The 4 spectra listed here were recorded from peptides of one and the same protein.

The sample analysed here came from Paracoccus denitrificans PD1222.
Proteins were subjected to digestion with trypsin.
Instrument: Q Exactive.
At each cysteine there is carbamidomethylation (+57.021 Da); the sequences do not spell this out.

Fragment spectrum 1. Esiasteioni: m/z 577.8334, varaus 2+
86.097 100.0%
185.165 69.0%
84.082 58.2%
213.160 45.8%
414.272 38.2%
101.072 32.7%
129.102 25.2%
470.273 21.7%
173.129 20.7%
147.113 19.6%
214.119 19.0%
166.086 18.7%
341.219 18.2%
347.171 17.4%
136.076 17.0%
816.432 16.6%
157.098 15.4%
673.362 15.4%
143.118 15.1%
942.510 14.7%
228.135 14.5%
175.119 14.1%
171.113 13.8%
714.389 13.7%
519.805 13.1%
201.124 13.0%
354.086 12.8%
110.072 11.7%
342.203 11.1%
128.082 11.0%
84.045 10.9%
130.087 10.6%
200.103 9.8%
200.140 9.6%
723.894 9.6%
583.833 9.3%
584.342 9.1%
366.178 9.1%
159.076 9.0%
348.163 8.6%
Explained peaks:
84.045 imm(E-H2O)
84.082 imm(K-NH3)
86.097 imm(L/I)
110.072 imm(H)
129.102 y_1-H2O
130.087 y_1-NH3
136.076 imm(Y)
143.118 internal GL-CO
147.113 y_1
171.113 internal GL
185.165 a_2
213.160 b_2
342.203 b_3
366.178 internal EVH
414.272 y_4
714.389 y_6
942.510 y_8
Proposed peptides:
- IVEVHYPGLK, 99%

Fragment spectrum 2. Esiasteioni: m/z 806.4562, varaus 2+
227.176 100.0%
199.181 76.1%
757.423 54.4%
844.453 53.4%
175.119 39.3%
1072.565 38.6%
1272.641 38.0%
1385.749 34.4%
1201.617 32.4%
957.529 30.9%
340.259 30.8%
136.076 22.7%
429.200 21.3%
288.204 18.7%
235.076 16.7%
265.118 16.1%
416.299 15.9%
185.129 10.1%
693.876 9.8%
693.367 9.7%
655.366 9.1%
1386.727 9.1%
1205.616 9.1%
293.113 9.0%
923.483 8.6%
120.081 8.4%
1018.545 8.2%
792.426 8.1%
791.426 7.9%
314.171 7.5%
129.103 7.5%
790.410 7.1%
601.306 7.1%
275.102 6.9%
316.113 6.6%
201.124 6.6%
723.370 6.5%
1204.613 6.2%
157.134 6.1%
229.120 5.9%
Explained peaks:
157.134 internal LA-CO
175.119 y_1
185.129 internal LA
199.181 a_2
201.124 internal LS
227.176 b_2
229.120 internal DL
314.171 internal LAE
316.113 internal AED
340.259 b_3
416.299 y_3
429.200 internal LAED
601.306 y_10 2+
655.366 b_6
693.367 y_12 2+
693.876 y_12 2+ isotope
757.423 y_6
844.453 y_7
957.529 y_8
1072.565 y_9
1201.617 y_10
1272.641 y_11
Proposed peptides:
- LILAEDLSPEDLKR, 90%

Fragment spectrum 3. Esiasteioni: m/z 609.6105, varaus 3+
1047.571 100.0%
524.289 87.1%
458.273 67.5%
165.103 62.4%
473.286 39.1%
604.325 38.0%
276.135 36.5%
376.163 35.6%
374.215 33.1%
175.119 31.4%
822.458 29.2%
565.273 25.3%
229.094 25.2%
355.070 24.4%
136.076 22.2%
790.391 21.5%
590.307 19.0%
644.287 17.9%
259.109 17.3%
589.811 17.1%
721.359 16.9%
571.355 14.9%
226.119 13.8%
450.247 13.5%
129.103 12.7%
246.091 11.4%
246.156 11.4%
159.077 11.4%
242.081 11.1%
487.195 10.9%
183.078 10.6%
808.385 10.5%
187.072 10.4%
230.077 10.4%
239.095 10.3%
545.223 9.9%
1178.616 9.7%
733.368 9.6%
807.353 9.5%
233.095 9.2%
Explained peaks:
136.076 imm(Y)
175.119 y_1
233.095 a_2
246.156 y_2
374.215 y_3
473.286 y_4
545.223 b_4
604.325 y_5
644.287 b_5
733.368 y_6
790.391 y_7
807.353 b_6
Proposed peptides:
- MEFHVYETGEMVQAR, 99%
Probable co-eluting peptide: FQNNFMPQGGHLPVSR [z=3] - b_2 276.135, y_4 458.273, y_5 571.355, y_8 822.458, y_10 1047.571, y_11 1178.616

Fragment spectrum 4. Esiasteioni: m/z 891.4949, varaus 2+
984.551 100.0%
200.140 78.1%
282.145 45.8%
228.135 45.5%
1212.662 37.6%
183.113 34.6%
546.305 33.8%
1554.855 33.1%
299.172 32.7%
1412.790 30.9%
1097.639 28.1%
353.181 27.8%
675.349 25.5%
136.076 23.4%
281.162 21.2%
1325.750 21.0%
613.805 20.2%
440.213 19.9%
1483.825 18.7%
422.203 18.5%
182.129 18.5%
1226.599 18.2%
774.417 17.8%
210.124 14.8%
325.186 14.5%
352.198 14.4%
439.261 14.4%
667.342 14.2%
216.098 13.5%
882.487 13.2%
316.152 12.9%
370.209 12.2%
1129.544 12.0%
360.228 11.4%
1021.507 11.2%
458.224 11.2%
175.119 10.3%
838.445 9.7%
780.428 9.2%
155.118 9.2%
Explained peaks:
200.140 a_2
210.124 b_2-H2O
228.135 b_2
281.162 b_3-H2O
282.145 b_3-NH3
299.172 b_3
316.152 internal SLD
352.198 b_4-H2O
353.181 b_4-NH3
360.228 y_3
370.209 b_4
440.213 b_5-NH3
546.305 y_4
667.342 b_7-H2O
675.349 y_5
774.417 y_6
780.428 b_8-H2O
882.487 precursor-H2O 2+
984.551 y_8
1097.639 y_9
1212.662 y_10
1325.750 y_11
1412.790 y_12
1483.825 y_13
1554.855 y_14
Proposed peptides:
- QVAASLDLPIVEWNVK, 99%

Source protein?
ATPase associated with various cellular activities, AAA_5 (Pden_0548, A1AZG6).

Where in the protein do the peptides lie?
QVAASLDLPIVEWNVK (45-60), MEFHVYETGEMVQAR (135-149), IVEVHYPGLK (188-197), LILAEDLSPEDLKR (232-245).

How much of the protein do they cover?
Residue count: 55 covered of 279 total (20%).